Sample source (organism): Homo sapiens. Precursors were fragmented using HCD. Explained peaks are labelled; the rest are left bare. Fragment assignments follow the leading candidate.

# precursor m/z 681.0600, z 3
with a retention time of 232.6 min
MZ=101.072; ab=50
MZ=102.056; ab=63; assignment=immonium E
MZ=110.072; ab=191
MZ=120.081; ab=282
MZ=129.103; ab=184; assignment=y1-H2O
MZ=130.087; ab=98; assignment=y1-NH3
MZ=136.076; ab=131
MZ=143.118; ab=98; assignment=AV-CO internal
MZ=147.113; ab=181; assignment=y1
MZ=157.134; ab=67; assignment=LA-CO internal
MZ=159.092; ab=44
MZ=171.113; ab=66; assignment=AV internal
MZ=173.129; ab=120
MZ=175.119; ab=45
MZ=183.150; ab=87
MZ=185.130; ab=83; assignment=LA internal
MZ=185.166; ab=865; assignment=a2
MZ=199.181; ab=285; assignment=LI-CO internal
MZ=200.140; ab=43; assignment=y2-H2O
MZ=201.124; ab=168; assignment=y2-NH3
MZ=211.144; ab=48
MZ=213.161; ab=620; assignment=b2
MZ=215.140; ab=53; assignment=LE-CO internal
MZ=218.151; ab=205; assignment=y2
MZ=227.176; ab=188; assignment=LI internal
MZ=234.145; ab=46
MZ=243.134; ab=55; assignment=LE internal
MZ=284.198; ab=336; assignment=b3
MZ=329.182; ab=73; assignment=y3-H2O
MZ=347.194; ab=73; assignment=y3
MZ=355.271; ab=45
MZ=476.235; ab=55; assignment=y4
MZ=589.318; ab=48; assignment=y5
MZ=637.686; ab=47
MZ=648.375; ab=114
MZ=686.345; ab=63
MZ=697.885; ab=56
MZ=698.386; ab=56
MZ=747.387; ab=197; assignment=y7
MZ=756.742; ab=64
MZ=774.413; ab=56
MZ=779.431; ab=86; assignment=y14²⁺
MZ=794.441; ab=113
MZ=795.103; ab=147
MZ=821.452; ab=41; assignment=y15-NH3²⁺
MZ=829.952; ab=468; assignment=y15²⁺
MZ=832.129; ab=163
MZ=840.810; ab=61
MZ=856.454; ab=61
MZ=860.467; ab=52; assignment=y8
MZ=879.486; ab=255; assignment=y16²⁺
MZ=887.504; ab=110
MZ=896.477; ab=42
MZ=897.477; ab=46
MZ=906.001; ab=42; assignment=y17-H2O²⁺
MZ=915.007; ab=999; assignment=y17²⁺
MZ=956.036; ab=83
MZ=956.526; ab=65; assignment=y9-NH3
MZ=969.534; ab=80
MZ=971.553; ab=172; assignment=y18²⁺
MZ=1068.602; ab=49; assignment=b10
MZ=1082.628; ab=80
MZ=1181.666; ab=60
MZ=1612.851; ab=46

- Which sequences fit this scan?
  VLAVTAIREN(deam)LISALEEAK 0.99

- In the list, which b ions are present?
  b2, b3 and b10.